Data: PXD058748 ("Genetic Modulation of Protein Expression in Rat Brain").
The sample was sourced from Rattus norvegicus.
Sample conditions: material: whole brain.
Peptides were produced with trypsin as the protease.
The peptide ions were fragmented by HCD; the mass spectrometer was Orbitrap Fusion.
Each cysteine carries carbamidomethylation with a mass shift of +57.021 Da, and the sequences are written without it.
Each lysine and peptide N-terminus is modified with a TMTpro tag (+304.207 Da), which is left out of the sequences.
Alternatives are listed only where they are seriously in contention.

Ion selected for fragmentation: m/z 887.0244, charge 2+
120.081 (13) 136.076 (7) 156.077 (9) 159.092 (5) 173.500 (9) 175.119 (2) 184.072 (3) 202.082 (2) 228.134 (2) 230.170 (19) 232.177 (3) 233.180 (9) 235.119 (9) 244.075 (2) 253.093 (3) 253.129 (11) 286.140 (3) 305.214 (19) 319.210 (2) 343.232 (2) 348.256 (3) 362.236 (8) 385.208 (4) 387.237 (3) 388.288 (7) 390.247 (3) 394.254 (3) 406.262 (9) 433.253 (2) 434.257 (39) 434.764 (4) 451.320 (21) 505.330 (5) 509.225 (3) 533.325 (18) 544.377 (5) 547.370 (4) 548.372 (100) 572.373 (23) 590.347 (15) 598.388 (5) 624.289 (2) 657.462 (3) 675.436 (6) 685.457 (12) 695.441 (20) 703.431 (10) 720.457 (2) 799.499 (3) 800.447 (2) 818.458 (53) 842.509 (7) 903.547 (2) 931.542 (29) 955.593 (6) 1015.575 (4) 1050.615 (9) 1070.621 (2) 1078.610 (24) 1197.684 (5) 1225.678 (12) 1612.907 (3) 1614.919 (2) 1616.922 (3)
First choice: EVGLDLFFPK
Conf.: 99%
Chemical formula: C73[13C]14H135N13[15N]4O21; Precursor error: -1.5 ppm; Cleavages seen: 9 of 9; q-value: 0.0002; Source protein: Protein-tyrosine kinase 2-beta (Ptk2b, P70600); Residues: 207-216; Protein's organism: Rattus norvegicus; Neutral mass: 1772.034 Da
Peak identities: 120.08: imm. F, 286.14: int GLD, 305.21: whole tag, 385.21: int VGLD, 406.26: a1, 434.26: b1, 451.32: y1, 505.33: a2, 533.33: b2, 548.37: y2, 590.35: b3, 675.44: a4, 695.44: y3, 703.43: b4, 800.45: b5-H2O, 818.46: b5, 842.51: y4, 903.55: a6, 931.54: b6, 955.59: y5, 1050.62: a7, 1070.62: y6, 1078.61: b7, 1197.68: a8, 1225.68: b8